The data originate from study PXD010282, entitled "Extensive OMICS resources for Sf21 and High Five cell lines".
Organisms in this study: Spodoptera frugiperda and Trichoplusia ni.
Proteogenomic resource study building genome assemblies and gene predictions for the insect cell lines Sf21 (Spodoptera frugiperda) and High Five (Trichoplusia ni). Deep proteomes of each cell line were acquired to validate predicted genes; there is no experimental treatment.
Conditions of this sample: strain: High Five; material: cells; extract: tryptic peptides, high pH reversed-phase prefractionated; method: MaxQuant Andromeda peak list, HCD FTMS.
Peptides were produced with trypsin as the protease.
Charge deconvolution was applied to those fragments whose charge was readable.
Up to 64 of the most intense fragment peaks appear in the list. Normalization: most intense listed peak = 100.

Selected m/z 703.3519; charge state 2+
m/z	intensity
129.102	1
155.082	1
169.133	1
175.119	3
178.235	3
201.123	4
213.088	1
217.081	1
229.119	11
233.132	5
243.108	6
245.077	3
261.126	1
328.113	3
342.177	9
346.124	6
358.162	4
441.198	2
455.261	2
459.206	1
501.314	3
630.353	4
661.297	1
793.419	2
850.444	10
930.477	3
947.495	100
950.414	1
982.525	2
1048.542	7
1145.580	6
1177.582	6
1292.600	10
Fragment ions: 155.082 (internal-PG); 175.119 (y1+); 201.123 (a2+); 217.081 (internal-DE-CO); 229.119 (b2+); 245.077 (internal-DE); 328.113 (internal-DET-H2O); 346.124 (internal-DET); 358.162 (b3+); 441.198 (b4-H2O+); 459.206 (b4+); 501.314 (y4+); 630.353 (y5+); 793.419 (y6+); 850.444 (y7+); 930.477 (y8-NH3+); 947.495 (y8+); 1048.542 (y9+); 1177.582 (y10+); 1292.600 (y11+)
Possible identities:
1. IDETPGYENVIR (confident, 99%)
Modifications: none | Chemical formula: C61H96N16O22 | Calculated monoisotopic mass: 1404.6885 Da | Mass error: +0.5 ppm | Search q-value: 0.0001 | Order taken from the database: N9-I11